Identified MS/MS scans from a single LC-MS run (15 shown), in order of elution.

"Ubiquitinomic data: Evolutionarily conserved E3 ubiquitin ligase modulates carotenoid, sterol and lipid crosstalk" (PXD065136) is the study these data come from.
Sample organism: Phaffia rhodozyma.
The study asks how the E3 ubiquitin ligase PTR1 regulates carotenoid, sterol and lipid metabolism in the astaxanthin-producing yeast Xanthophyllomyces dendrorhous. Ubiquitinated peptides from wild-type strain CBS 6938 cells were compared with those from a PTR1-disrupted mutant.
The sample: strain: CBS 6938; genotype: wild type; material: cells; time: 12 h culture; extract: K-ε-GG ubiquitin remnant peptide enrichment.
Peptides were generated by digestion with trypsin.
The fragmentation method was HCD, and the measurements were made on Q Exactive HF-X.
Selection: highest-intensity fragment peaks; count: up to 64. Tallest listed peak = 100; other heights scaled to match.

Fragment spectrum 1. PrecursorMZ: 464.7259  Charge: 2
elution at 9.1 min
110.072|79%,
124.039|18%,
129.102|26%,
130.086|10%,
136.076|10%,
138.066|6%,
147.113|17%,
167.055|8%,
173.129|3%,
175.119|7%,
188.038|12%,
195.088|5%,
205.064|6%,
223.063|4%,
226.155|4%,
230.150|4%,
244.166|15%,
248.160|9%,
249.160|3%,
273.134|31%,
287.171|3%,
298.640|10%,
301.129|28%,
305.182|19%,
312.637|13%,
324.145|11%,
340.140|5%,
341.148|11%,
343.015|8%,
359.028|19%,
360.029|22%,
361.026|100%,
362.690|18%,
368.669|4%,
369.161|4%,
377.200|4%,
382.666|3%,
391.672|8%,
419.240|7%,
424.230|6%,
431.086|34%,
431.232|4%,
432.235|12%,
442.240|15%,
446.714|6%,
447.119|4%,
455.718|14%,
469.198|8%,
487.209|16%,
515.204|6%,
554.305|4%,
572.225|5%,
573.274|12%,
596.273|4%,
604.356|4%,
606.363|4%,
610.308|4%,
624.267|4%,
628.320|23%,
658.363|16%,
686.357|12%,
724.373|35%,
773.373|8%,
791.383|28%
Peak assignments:
ion	m/z
y1	147.113
y2	248.160
y3	305.182
y4	442.240
y5	628.320
y6	791.383
b2	301.129
b3	487.209
b4	624.267
b4 2+	312.637
b5 2+	341.148
b6 2+	391.672
y1-H2O	129.102
y1-NH3	130.086
y2-H2O	230.150
y3-H2O	287.171
y4-H2O	424.230
y5-H2O	610.308
y6-H2O	773.373
b3-H2O	469.198
b6-H2O 2+	382.666
a2	273.134
a4	596.273
p-H2O 2+	455.718
internal-HG	195.088
internal-WH	324.145
imm H	110.072
imm Y	136.076
Putative IDs:
1. HYWHGTK - 99%
Formula: C44H57N13O10
Bond coverage: 6 of 6
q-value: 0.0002

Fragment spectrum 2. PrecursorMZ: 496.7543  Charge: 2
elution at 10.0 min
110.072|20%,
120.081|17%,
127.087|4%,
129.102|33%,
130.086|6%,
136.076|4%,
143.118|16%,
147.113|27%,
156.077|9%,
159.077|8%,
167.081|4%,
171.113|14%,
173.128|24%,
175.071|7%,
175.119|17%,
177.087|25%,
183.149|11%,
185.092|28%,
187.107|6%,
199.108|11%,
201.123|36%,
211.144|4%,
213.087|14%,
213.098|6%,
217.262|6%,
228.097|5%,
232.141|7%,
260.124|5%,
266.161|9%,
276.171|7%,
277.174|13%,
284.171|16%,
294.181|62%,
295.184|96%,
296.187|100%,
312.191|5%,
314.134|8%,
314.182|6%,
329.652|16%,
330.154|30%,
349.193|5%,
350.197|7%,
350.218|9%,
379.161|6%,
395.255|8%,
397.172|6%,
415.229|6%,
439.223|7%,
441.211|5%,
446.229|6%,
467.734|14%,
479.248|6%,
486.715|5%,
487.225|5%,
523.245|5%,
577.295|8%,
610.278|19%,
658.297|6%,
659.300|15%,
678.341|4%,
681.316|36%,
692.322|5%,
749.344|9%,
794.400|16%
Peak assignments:
ion	m/z
y1	175.119
y5	523.245
y6	610.278
y7	681.316
y8	794.400
y9 2+	446.229
b2	199.108
b3	312.191
b3-H2O	294.181
a2	171.113
Putative IDs:
1. TPIASSSSSR - 99%
Formula: C39H69N13O17
Bond coverage: 6 of 9
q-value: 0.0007

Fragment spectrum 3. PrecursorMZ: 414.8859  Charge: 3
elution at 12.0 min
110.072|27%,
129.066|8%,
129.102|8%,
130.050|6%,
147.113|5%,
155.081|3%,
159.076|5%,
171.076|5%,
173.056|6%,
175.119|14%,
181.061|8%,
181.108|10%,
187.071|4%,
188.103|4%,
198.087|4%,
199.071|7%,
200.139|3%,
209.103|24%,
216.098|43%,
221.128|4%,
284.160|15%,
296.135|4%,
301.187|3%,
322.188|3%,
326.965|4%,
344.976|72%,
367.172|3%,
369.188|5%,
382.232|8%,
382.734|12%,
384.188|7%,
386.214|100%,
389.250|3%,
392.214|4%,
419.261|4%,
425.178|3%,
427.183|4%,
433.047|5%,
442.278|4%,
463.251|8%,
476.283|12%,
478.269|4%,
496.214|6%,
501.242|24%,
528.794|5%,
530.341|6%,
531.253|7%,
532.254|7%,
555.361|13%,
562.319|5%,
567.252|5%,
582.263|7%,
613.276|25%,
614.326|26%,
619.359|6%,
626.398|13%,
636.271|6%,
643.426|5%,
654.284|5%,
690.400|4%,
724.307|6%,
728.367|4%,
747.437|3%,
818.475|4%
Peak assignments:
ion	m/z
y1	147.113
y2	389.250
y3	476.283
y6	747.437
y7	818.475
y8 2+	478.269
b1	130.050
b4	425.178
b5	496.214
b6	567.252
b7	654.284
b8 2+	384.188
y1-H2O	129.102
b7-H2O	636.271
imm H	110.072
Putative IDs:
1. (ac)-SASHAASISK(gg)K - 90%
Formula: C51H87N17O19
Bond coverage: 9 of 10
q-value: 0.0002
Probably co-isolated: TNIDPNR [z=2] - y1 175.119, b2 216.098, y3 386.214, y4 501.242, y5 614.326, y6 728.367

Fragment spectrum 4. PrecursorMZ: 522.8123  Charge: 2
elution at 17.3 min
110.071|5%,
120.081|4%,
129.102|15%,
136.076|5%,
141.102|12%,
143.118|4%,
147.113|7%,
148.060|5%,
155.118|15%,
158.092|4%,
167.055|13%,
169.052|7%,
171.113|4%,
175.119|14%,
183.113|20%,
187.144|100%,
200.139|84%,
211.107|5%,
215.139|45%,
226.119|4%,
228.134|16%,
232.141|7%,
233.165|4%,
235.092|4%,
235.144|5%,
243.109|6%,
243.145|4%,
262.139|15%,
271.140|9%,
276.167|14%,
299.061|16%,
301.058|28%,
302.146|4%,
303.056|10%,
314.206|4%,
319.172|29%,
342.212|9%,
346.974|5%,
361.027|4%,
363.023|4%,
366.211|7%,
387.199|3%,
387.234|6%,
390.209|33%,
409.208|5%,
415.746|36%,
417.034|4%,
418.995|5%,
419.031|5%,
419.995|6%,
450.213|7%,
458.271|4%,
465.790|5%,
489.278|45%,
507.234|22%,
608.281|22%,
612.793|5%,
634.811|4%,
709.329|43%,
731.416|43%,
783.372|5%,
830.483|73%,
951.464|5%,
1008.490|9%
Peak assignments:
ion	m/z
y1	175.119
y3	319.172
y4	390.209
y5	489.278
y6	731.416
y6 2+	366.211
y7	830.483
y7 2+	415.746
b2	215.139
b3	314.206
y1-NH3	158.092
y3-NH3	302.146
a2	187.144
internal-VA-CO	143.118
internal-VA	171.113
internal-VAG	228.134
internal-VK(gg)	342.212
Putative IDs:
1. TIVK(gg)VAGSR - 99%
Formula: C44H81N15O14
Bond coverage: 6 of 8
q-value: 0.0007

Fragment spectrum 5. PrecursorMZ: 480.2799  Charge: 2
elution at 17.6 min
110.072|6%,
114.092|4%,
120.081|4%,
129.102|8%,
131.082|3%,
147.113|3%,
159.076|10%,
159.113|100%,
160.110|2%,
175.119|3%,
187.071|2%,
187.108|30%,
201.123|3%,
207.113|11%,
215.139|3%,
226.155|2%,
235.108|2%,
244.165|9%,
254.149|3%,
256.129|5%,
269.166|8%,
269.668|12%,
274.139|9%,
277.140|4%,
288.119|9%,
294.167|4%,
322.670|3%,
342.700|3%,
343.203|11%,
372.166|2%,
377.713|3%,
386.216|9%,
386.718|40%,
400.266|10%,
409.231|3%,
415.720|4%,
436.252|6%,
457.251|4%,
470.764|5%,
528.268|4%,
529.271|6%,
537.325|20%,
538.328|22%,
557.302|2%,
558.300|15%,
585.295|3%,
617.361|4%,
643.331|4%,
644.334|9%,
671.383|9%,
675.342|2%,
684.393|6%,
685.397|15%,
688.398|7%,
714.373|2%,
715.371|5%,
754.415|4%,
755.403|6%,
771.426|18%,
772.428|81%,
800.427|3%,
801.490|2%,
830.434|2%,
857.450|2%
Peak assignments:
ion	m/z
y1	147.113
y4	617.361
y5	688.398
y6	801.490
b2	159.076
b6	714.373
y1-H2O	129.102
y7-NH3 2+	436.252
b3-H2O	254.149
a2	131.082
a3	244.165
Putative IDs:
1. ASLAEK(gg)VK - 90%
Formula: C41H74N12O14
Bond coverage: 5 of 7
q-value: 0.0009
Probably co-isolated: TGEITNPAR [z=2] - y1 175.119, b3 288.119, y4 457.251, y5 558.300, y6 671.383, y7 800.427, y8 857.450

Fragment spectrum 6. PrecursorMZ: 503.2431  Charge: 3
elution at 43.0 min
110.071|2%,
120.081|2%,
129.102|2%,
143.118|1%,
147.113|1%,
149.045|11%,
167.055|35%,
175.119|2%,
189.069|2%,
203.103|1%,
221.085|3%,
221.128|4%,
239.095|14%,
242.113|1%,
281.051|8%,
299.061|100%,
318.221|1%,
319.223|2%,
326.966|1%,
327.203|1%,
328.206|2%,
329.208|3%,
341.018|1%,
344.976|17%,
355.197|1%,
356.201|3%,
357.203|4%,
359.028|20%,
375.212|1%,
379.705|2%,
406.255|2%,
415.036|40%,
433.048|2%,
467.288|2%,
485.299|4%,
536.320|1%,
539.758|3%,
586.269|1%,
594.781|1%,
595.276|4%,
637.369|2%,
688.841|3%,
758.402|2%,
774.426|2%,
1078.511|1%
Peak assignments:
ion	m/z
y1	175.119
y4	536.320
y5	637.369
y6	774.426
y9	1078.511
y9 2+	539.758
y12 2+	688.841
b2	189.069
y10-H2O 2+	594.781
y10-NH3 2+	595.276
imm H	110.071
Putative IDs:
1. MGLQSGC(cam)HTYVVR - 90%
Formula: C63H102N20O19S2
Bond coverage: 7 of 12
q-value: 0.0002

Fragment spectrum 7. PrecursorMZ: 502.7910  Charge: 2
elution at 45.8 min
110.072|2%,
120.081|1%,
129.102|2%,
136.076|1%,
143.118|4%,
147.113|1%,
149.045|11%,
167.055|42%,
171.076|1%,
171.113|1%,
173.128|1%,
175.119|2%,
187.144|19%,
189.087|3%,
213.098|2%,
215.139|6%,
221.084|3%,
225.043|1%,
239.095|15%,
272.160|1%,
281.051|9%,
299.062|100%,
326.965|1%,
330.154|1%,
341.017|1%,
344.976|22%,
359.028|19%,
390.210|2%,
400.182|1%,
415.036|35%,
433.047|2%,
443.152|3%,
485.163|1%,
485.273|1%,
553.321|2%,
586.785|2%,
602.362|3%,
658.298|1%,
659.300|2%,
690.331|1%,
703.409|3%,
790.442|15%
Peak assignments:
ion	m/z
y1	175.119
y3	390.210
y5	602.362
y6	703.409
y7	790.442
b2	215.139
a2	187.144
Putative IDs:
1. TLSTVLQSR - 90%
Formula: C42H77N13O15
Bond coverage: 5 of 8
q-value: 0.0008

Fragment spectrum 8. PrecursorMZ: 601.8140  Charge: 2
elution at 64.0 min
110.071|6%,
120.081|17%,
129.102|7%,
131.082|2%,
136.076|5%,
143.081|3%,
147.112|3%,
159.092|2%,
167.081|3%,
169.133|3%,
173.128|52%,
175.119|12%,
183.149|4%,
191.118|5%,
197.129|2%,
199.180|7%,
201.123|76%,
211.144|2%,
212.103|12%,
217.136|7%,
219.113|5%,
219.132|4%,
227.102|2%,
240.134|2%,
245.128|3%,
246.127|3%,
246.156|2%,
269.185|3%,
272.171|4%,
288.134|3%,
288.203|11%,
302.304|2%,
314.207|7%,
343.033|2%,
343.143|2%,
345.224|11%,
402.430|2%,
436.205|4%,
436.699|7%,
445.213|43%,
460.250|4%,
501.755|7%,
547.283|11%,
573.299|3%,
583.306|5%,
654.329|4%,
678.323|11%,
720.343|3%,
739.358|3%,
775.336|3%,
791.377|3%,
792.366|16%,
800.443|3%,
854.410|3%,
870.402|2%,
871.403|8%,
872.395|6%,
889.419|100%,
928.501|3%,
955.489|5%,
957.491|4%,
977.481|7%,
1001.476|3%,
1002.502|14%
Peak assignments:
ion	m/z
y1	175.119
y2	246.156
y3	345.224
y4	460.250
y5	547.283
y6	678.323
y7	792.366
y8	889.419
y8 2+	445.213
y9	1002.502
y9 2+	501.755
b2	201.123
b3	314.207
y7-NH3	775.336
y8-H2O	871.403
y8-NH3	872.395
y8-H2O 2+	436.205
y8-NH3 2+	436.699
a2	173.128
internal-IP-CO	183.149
internal-IP	211.144
internal-PN	212.103
internal-PNM	343.143
Putative IDs:
1. TVIPNMSDVAR - 99%
Formula: C50H87N15O17S
Bond coverage: 9 of 10
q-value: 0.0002

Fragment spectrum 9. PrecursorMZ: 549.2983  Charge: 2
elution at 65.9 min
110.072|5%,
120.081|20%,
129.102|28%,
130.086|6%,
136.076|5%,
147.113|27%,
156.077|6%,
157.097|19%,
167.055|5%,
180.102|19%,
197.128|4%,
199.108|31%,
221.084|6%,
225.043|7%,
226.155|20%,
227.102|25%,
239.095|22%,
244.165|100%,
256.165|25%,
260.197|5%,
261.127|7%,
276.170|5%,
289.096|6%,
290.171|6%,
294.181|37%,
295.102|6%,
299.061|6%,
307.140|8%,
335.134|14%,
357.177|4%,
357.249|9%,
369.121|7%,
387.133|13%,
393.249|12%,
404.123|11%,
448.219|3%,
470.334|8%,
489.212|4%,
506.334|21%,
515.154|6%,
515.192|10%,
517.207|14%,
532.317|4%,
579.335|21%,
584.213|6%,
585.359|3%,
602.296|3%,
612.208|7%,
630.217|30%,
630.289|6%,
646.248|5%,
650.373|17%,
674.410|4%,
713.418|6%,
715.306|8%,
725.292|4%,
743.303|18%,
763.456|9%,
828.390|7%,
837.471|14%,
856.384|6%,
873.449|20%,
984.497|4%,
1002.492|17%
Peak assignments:
ion	m/z
y1	147.113
y2	260.197
y6	674.410
y7	837.471
y8	984.497
b2	261.127
y1-H2O	129.102
y1-NH3	130.086
y5-H2O	585.359
b2-CH4SO	197.128
imm Y	136.076
Putative IDs:
1. IM(ox)YALTEIK - 90%
Formula: C50H84N10O15S
Bond coverage: 5 of 8
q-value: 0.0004

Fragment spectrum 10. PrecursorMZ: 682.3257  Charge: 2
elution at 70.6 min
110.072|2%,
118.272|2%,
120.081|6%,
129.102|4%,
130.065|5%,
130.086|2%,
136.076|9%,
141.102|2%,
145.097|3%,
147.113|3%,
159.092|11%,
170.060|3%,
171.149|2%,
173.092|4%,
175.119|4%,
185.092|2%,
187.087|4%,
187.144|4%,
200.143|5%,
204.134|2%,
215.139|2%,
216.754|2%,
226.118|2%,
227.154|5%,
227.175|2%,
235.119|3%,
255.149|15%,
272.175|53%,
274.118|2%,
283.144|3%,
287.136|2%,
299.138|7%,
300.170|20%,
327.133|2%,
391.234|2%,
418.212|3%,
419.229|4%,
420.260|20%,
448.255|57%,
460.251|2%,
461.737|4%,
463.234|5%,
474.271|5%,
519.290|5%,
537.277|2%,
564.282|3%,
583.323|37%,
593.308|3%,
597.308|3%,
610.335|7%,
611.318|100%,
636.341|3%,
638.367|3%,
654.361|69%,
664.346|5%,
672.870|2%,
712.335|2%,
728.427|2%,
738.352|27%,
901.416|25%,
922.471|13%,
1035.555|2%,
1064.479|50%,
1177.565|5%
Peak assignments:
ion	m/z
y1	175.119
y5	537.277
y8	738.352
y9	901.416
y10	1064.479
y11	1177.565
b2	300.170
b3	463.234
a2	272.175
imm Y	136.076
imm W	159.092
Putative IDs:
1. WIYYGGSYAGAR - 99%
Formula: C65H86N16O17
Bond coverage: 6 of 11
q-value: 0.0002

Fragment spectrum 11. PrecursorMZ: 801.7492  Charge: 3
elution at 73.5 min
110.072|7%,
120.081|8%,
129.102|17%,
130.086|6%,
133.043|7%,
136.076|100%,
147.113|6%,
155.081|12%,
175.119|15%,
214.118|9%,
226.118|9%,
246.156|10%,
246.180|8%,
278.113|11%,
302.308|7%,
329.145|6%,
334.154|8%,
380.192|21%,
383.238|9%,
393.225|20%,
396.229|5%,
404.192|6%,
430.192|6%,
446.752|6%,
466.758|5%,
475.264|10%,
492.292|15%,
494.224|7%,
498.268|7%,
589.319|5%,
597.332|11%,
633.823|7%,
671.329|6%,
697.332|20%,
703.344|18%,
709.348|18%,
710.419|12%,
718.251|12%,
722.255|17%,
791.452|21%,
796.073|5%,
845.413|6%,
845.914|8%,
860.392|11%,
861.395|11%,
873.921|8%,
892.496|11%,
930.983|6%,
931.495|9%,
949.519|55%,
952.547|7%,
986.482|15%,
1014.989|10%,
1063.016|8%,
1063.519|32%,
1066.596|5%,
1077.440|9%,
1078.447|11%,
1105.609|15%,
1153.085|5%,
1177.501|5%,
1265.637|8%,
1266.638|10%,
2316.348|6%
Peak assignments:
ion	m/z
y1	147.113
y2	246.180
y3	383.238
y4	498.268
y5	597.332
y6	710.419
y7	952.547
y8	1066.596
y14 2+	930.983
b2	214.118
b3	329.145
b4	430.192
y1-H2O	129.102
y1-NH3	130.086
y9-NH3 2+	589.319
b9-NH3	1063.519
p-NH3 3+	796.073
imm H	110.072
imm F	120.081
Putative IDs:
1. VNDTIKFDFEQNK(gg)IVDHVK - 95%
Formula: C107H167N29O34
Bond coverage: 12 of 18
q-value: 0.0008

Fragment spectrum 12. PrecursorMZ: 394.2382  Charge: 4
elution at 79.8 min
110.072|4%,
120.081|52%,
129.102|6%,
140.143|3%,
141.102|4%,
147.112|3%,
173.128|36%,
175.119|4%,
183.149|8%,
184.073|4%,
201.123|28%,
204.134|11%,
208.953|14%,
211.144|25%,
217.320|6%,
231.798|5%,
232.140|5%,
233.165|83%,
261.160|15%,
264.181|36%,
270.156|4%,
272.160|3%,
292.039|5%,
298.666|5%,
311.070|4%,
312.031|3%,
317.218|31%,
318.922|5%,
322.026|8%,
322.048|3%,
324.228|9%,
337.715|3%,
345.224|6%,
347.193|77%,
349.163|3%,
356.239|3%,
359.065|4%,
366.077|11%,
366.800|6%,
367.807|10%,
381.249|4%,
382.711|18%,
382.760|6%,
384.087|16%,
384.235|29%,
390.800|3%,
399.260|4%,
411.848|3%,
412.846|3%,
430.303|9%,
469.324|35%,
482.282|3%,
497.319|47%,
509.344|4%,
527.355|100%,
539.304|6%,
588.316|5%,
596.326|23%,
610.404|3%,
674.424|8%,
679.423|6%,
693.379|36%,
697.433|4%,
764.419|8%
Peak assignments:
ion	m/z
y1	175.119
y2	232.140
y3	345.224
y4	482.282
y5	539.304
y5 2+	270.156
y6	596.326
y6 2+	298.666
y7	693.379
y7 2+	347.193
y7 3+	231.798
y8	764.419
y8 2+	382.711
b3	384.235
b4	497.319
b5	610.404
b6	697.433
b6-H2O	679.423
a3	356.239
a4	469.324
internal-SLA	272.160
internal-PGGH	349.163
imm H	110.072
Putative IDs:
1. RLNLLSLAPGGHLGR - 99%
Formula: C69H120N24O18
Bond coverage: 12 of 14
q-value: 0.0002

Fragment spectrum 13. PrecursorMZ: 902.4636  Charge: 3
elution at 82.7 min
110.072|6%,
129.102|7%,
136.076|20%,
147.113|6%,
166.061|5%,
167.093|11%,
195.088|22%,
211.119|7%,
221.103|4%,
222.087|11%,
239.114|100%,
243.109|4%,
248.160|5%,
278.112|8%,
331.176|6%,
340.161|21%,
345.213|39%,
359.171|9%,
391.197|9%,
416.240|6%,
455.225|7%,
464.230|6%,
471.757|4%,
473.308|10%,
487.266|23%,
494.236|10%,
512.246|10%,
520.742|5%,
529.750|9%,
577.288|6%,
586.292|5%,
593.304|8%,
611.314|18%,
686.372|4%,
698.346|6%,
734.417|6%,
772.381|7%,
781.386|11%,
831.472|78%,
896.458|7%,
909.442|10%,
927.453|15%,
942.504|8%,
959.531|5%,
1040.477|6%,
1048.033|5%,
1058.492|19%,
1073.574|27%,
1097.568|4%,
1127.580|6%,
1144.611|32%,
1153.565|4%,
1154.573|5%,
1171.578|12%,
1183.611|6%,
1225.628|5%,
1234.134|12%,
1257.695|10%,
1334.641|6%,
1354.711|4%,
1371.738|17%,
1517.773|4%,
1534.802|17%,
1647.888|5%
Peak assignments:
ion	m/z
y1	147.113
y2	248.160
y3	345.213
y4	473.308
y7	734.417
y8	831.472
y8 2+	416.240
y9	959.531
y10	1073.574
y11	1144.611
y12	1257.695
y13	1371.738
y13 2+	686.372
y14	1534.802
y15	1647.888
y19 2+	1048.033
y20 2+	1097.568
y22 2+	1183.611
y23 2+	1234.134
b2	239.114
b3	340.161
b5	512.246
b6	611.314
b7	698.346
b9	927.453
b9 2+	464.230
b10	1058.492
b10 2+	529.750
b11	1171.578
b11 2+	586.292
b12	1334.641
b14 2+	781.386
y1-H2O	129.102
y9-NH3	942.504
y9-NH3 2+	471.757
y11-NH3	1127.580
y13-NH3	1354.711
y14-NH3	1517.773
y23-NH3 2+	1225.628
b2-H2O	221.103
b5-H2O	494.236
b6-H2O	593.304
b8-H2O 2+	391.197
b9-H2O	909.442
b9-H2O 2+	455.225
b10-H2O	1040.477
b10-H2O 2+	520.742
b11-H2O	1153.565
b11-H2O 2+	577.288
b14-H2O 2+	772.381
a2	211.119
p-H2O 3+	896.458
internal-NQ	243.109
internal-YN	278.112
internal-PGGF	359.171
internal-PGGFK	487.266
imm H	110.072
imm Y	136.076
b11-H2O isotope	1154.573
Putative IDs:
1. THTTAVSTQMLYNLANQPGGFKPTK - 99%
Formula: C119H189N33O37S
Bond coverage: 19 of 24
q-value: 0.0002

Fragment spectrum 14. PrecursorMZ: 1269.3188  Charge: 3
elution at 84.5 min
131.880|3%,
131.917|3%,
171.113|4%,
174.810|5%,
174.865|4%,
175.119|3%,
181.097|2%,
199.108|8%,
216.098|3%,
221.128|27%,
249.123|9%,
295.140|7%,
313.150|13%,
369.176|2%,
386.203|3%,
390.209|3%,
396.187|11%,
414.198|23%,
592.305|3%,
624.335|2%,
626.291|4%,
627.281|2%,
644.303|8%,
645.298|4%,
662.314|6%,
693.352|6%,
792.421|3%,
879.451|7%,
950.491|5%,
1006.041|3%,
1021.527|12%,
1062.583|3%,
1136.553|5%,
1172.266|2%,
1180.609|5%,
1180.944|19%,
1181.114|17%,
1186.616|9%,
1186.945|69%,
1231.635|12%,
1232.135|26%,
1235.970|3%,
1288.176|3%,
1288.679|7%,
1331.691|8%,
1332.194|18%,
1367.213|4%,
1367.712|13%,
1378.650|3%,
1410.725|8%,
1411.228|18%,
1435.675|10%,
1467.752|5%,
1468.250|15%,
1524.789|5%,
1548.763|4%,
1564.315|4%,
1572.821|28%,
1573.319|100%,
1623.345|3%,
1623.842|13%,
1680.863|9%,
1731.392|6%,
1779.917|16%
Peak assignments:
ion	m/z
y1	175.119
y3	390.209
y5	592.305
y6	693.352
y7	792.421
y8	879.451
y9	950.491
y10	1021.527
y11	1136.553
y14	1378.650
y15	1435.675
y16	1548.763
y23 2+	1181.114
y24 2+	1231.635
y25 2+	1288.176
y26 2+	1331.691
y27 2+	1367.213
y28 2+	1410.725
y29 2+	1467.752
y31 2+	1572.821
y32 2+	1623.345
y35 3+	1186.616
b2	249.123
b6	662.314
y31-NH3 2+	1564.315
b6-H2O	644.303
a2	221.128
internal-PTN-H2O	295.140
internal-PTN	313.150
internal-LNSA	386.203
internal-PTNT	414.198
internal-PTNTPL	624.335
y24 2+ isotope	1232.135
y25 2+ isotope	1288.679
y26 2+ isotope	1332.194
y27 2+ isotope	1367.712
y28 2+ isotope	1411.228
y29 2+ isotope	1468.250
y31 2+ isotope	1573.319
Putative IDs:
1. TFPTNTPLNSASITPSRPYVILGGGQDAASVTTTSQR - 99%
Formula: C164H265N47O57
Bond coverage: 22 of 36
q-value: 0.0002

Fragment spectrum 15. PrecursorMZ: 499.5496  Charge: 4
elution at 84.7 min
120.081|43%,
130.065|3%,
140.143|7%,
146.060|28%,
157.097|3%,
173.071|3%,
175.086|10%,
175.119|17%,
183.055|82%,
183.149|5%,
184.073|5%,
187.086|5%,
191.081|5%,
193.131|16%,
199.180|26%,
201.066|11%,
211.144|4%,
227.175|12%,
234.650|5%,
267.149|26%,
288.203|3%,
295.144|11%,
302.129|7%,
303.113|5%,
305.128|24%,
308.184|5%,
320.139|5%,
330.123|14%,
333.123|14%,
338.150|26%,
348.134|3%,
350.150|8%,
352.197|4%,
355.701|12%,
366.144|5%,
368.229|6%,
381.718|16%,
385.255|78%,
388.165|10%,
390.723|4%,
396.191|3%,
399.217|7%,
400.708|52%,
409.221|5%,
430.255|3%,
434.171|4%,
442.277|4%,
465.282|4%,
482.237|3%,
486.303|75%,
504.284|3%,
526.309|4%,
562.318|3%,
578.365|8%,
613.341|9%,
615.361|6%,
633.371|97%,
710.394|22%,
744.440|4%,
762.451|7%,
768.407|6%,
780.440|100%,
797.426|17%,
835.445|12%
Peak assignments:
ion	m/z
y1	175.119
y4	526.309
y5	613.341
y6	710.394
y6 2+	355.701
y7	797.426
y7 2+	399.217
y9 2+	504.284
b2	227.175
a2	199.180
Putative IDs:
1. LLLLTHLPSPISPSTIHR - 90%
Formula: C92H155N25O24
Bond coverage: 7 of 17
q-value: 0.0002